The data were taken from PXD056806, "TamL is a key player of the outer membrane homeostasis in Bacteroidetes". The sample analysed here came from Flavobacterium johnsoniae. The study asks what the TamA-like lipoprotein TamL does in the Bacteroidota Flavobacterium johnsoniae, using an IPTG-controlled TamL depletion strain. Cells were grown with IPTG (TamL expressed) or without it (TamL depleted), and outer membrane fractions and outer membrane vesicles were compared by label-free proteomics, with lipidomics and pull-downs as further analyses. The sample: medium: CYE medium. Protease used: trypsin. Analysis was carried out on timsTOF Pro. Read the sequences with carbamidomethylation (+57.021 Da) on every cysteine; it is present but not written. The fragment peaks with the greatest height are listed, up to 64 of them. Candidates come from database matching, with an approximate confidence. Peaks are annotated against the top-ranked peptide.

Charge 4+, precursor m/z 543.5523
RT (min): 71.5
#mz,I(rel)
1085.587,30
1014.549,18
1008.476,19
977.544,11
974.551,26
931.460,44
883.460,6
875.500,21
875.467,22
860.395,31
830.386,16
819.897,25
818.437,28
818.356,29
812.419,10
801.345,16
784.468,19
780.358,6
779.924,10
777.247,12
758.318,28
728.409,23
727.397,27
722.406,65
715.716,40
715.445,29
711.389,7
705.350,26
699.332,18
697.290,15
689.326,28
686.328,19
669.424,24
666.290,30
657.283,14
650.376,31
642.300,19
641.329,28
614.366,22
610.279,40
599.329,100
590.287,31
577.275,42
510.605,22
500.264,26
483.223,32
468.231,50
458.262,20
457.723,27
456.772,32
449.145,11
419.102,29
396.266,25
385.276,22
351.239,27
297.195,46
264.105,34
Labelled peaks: 599.329: y11 2+ | 722.406: y13 2+ +FV | 396.266: b4 | 614.366: b6 +FA | 728.409: b7 +N | 875.467: b8 +F | 974.551: b9 +V | 977.544: b18 2+ | 297.195: y3-H2O | 711.389: b7-NH3
Best match: KGPIFANFVLADEINRAPAK
Assignment confidence: 0.90
Modified residues: none
Calculated monoisotopic mass: 2170.1899 Da
Mass error: -4.5 ppm
Explained intensity: 23%
Bond coverage: 6 of 19
Neutral mass: 2170.180 Da